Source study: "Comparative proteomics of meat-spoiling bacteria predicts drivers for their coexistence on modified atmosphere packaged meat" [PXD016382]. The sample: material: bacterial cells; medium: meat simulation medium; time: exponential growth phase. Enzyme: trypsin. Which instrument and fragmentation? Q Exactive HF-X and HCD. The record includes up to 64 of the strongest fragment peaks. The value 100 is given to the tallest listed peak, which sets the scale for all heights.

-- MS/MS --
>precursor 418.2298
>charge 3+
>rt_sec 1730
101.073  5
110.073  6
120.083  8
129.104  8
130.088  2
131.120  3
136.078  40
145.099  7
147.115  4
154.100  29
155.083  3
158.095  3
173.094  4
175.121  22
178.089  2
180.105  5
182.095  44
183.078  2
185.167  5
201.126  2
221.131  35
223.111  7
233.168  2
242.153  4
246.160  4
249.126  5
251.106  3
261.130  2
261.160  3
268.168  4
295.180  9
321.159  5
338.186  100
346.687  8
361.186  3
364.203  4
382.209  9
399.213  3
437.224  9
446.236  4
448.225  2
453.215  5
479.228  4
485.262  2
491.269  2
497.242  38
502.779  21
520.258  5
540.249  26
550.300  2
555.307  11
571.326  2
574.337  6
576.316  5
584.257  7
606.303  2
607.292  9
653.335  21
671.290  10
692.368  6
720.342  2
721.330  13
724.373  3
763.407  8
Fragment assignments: 175.12 y1 | 399.21 y3 | 555.31 y5 | 692.37 y6 | 346.69 y6^2+ | 763.41 y7 | 382.21 y7^2+ | 446.24 y8^2+ | 502.78 y9^2+ | 576.32 y10^2+ | 249.13 b2 | 158.10 y1-NH3 | 221.13 a2 | 101.07 imm(Q) | 110.07 imm(H) | 120.08 imm(F)
Candidate sequences:
1) TFLQAHGVSHR	confident
Calculated mass: 1251.6473 Da
Cleavages seen: 8 of 10
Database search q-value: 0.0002
Observed mass: 1251.668 Da
Stretches of unproven order: G7-V8, S9-H10